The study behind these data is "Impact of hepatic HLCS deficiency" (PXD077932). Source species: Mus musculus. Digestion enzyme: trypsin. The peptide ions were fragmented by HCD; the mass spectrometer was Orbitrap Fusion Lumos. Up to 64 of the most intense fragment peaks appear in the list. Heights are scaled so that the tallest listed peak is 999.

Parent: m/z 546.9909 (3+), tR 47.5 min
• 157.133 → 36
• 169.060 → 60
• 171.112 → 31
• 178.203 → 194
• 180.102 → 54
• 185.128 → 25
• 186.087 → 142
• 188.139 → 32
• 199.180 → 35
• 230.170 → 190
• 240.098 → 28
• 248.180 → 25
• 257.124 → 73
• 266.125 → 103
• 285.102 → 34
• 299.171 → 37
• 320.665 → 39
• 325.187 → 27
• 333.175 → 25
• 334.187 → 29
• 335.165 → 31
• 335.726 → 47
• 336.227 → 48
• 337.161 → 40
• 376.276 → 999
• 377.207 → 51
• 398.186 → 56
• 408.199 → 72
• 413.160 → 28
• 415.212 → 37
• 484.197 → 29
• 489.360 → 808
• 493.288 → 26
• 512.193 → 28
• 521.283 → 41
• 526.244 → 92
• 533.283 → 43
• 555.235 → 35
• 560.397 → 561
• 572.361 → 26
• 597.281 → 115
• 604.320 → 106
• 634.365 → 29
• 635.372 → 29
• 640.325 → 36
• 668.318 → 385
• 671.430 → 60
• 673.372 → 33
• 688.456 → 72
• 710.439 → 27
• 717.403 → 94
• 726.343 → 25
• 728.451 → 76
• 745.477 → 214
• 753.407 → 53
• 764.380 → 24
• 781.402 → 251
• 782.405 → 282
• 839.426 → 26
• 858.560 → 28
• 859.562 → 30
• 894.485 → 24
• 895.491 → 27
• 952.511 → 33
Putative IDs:
1. LM(ox)HQAALLGQALK(tmt), high
Chemical formula: C70[13C]4H128N19[15N]O19S | Monoisotopic mass: 1637.9490 Da | Mass error: +1.1 ppm | Share of listed intensity explained: 79% | Bonds covered: 10 of 12 | Protein's organism: Mus musculus | Order taken from the database: L1-H3
Assigned peaks: 376.276 [y1]; 489.360 [y2]; 560.397 [y3]; 688.456 [y4]; 745.477 [y5]; 858.560 [y6]; 398.186 [b3]; 526.244 [b4]; 597.281 [b5]; 668.318 [b6]; 781.402 [b7]; 894.485 [b8]; 671.430 [y4-NH3]; 728.451 [y5-NH3]; 334.187 [b3-CH4SO]; 533.283 [b5-CH4SO]; 604.320 [b6-CH4SO]; 717.403 [b7-CH4SO]; 764.380 [b7-NH3]; 640.325 [a6]; 753.407 [a7]; 157.133 [int AL-CO]; 171.112 [int LG]; 185.128 [int AL]; 186.087 [int GQ]; 257.124 [int GQA]; 266.125 [int HQ]; 285.102 [int M(ox)H]; 299.171 [int LGQ]; 337.161 [int HQA]; 408.199 [int HQAA]; 413.160 [int M(ox)HQ]; 484.197 [int M(ox)HQA]; 230.170 [cleaved tag]; 859.562 [y6 isotope]; 895.491 [b8 isotope]